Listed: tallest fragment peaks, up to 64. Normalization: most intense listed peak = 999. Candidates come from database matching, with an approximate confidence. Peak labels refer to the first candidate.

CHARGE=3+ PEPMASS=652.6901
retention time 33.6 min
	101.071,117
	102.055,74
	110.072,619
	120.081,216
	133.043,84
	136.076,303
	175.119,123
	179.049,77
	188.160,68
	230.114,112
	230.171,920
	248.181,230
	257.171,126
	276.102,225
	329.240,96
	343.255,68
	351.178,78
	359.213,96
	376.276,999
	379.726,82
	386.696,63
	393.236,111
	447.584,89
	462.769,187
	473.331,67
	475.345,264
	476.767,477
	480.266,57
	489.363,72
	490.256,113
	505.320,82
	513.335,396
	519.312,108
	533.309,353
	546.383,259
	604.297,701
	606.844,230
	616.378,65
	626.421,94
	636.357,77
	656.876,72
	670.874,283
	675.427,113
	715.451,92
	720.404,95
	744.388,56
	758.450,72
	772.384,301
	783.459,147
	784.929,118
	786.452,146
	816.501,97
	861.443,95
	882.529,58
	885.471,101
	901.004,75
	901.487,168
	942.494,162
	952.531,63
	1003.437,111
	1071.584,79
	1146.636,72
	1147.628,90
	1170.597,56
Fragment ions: 376.276 y1; 513.335 y2; 257.171 y2 2+; 626.421 y3; 786.452 y4; 1071.584 y7; 359.213 b1; 490.256 b2; 604.297 b3; 772.384 b5; 885.471 b6; 942.494 b7; 1170.597 b9; 744.388 a5; 102.055 immonium E; 110.072 immonium H; 133.043 immonium C(cam); 230.171 whole tag
Rank 1: (tmt)-EMNPALGIDC(cam)LHK(tmt) (high, 99%)
PTMs: a TMT 6/10/11-plex tag on the N-terminus, carbamidomethylation on C10 and a TMT 6/10/11-plex tag on K13 | Intensity explained: 45% | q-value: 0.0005 | Protein's organism: Homo sapiens | Measured neutral mass: 1955.048 Da

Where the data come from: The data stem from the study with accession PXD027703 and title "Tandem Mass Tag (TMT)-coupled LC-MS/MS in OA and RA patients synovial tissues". The sample was prepared from Homo sapiens. Sample conditions: run type: fraction series; material: synovial tissue; mixed groups: rheumatoid arthritis pools and osteoarthritis pools; extract: high pH reversed-phase peptide fraction. Proteolytic enzyme: trypsin. MS/MS on Q Exactive, fragmentation by HCD.